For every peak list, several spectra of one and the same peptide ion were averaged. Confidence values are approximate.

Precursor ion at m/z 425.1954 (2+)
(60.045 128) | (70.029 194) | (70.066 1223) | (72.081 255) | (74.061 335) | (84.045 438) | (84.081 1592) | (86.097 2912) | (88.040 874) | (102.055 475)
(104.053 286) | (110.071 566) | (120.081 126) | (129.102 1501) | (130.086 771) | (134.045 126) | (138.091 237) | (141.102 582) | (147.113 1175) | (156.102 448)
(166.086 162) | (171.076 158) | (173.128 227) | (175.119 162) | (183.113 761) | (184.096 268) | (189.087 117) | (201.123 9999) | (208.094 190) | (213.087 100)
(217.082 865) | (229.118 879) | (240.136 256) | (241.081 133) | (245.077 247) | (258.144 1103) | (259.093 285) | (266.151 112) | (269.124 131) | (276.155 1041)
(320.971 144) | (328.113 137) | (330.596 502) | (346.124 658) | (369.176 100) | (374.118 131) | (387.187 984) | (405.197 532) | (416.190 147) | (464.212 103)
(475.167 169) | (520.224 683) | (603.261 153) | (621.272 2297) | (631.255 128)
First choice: DLTDEEK - 0.70 or LDTDEEK - 0.20
Another sequence also explains some of the peaks.
Fragment annotation, taking the likeliest candidate: 74.061 immonium T | 84.045 immonium E-H2O | 84.081 immonium K-NH3 | 86.097 immonium L/I | 88.040 a1 | 102.055 immonium E | 129.102 y1-H2O | 130.086 y1-NH3 | 147.113 y1 | 189.087 int TD-CO | 201.123 a2 | 217.082 int TD | 229.118 b2 | 241.081 int EE-H2O | 245.077 int DE | 258.144 y2-H2O | 259.093 int EE | 276.155 y2 | 328.113 int TDE-H2O | 346.124 int TDE | 374.118 int DEE | 387.187 y3-H2O | 405.197 y3 | 416.190 p-H2O^2 | 475.167 int TDEE | 520.224 y4 | 603.261 y5-H2O | 621.272 y5

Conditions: The biological material was derived from Mus musculus. Dissociation method: HCD.